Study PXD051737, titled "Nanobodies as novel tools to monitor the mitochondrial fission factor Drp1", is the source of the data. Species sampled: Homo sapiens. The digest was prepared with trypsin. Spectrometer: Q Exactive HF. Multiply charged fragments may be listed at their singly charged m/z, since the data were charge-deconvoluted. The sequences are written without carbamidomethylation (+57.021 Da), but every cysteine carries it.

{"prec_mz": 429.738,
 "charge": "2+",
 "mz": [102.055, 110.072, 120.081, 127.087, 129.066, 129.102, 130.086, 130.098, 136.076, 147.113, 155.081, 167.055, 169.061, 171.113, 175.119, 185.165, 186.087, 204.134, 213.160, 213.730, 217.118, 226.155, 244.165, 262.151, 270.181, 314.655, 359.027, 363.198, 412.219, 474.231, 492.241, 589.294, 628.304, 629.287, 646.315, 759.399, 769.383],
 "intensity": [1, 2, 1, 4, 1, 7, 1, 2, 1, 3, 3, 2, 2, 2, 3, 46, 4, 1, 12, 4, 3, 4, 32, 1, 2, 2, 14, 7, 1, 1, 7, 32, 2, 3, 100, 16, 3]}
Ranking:
1. VLGPETSR [0.99]
Theoretical neutral mass: 857.4607 Da
Backbone bonds with an ion: 7 of 7
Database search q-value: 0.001
From protein: LanC-like protein 2 (LANCL2, Q9NS86)
Fragment annotation:
* 646.32 = y6
* 185.17 = a2
* 589.29 = y5
* 759.40 = y7
* 213.16 = b2
* 492.24 = y4
* 363.20 = y3
* 127.09 = internal GP-CO
* 175.12 = y1
* 155.08 = internal GP
* 629.29 = y6-NH3
* 270.18 = b3
* 314.66 = y6-H2O++
* 628.30 = y6-H2O
* 171.11 = internal LG
* 474.23 = y4-H2O
* 262.15 = y2
* 102.06 = immonium E